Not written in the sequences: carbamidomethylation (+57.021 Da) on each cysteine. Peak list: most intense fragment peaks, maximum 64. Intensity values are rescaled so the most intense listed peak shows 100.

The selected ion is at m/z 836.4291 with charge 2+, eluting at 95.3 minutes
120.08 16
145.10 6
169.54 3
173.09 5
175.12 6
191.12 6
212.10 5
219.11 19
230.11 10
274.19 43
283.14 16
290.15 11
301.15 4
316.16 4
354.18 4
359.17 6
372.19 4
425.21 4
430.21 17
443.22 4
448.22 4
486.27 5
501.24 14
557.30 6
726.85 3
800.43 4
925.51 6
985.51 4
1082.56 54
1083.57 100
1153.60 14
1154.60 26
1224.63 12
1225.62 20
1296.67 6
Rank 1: FAASAAAPWLEAPDVR (confident, 99%)
Mods: none | Precursor error: +1.2 ppm | Intensity explained: 55% | Precursor neutral mass: 1670.844 Da
Assignments: Imm-F 120.08; y1 175.12; a2 191.12; AAS-H2O internal 212.10; b2 219.11; AAS internal 230.11; y2 274.19; b3 290.15; AASA internal 301.15; b4-H2O 359.17; y3-NH3 372.19; b5-H2O 430.21; b5 448.22; y4 486.27; b6-H2O 501.24; y5 557.30; y8 985.51; y9 1082.56; y10 1153.60; y11 1224.63

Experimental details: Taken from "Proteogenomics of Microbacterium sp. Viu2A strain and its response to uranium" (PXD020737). Species of origin: Microbacterium sp. Conditions of this sample: strain: Viu2A. Digestion of the proteins employed trypsin. Mass spectrometer: Q Exactive HF.